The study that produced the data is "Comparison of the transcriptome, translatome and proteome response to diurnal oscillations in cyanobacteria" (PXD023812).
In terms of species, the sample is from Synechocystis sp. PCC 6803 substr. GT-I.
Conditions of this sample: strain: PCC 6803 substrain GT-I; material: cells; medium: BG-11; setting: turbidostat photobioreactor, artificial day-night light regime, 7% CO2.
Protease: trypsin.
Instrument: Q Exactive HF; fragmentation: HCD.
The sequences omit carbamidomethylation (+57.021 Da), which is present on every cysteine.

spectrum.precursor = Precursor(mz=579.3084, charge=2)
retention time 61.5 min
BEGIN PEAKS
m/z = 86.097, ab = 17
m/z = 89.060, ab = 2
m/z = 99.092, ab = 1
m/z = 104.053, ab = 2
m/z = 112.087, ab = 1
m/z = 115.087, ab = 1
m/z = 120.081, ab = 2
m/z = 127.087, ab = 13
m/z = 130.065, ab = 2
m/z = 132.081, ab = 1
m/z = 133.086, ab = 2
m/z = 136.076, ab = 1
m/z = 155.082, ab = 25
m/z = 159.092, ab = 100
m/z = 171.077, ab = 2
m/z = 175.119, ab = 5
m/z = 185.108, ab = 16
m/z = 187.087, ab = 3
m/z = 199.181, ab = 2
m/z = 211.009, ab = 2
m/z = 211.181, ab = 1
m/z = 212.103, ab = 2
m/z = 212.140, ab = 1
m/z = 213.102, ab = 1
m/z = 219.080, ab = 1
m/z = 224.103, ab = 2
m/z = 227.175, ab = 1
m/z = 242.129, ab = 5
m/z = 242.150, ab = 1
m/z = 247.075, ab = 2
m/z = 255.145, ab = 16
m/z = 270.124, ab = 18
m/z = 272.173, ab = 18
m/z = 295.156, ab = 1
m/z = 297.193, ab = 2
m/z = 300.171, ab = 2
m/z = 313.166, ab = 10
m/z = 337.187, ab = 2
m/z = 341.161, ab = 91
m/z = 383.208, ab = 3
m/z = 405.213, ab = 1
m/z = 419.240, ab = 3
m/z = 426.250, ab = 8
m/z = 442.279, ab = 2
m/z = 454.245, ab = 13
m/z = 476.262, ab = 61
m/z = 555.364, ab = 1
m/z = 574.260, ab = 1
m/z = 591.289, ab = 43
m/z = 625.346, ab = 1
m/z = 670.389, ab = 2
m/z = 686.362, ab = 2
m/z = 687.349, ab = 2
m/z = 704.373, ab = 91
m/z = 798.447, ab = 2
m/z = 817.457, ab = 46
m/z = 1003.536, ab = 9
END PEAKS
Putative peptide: (+26)-AGWILDGFPR
Est. probability: 90%
Error: -0.6 ppm; Matched intensity: 87%; Cleavages seen: 8 of 9; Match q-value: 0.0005; Source protein: Adenylate kinase 1 (adk1, P73302); Organism: Synechocystis sp.; Measured neutral mass: 1156.602 Da; Order not fixed by the main ion series: A1-G2
Ions assigned: 86.097 = imm. L/I; 112.087 = imm. R-NH3; 120.081 = imm. F; 127.087 = a2; 155.082 = b2; 159.092 = imm. W; 175.119 = y1; 199.181 = IL-CO internal; 227.175 = IL internal; 255.145 = y2-NH3; 272.173 = y2; 300.171 = WI internal; 313.166 = a3; 341.161 = b3; 419.240 = y3; 426.250 = a4; 454.245 = b4; 476.262 = y4; 574.260 = y5-NH3; 591.289 = y5; 686.362 = y6-H2O; 687.349 = y6-NH3; 704.373 = y6; 817.457 = y7; 1003.536 = y8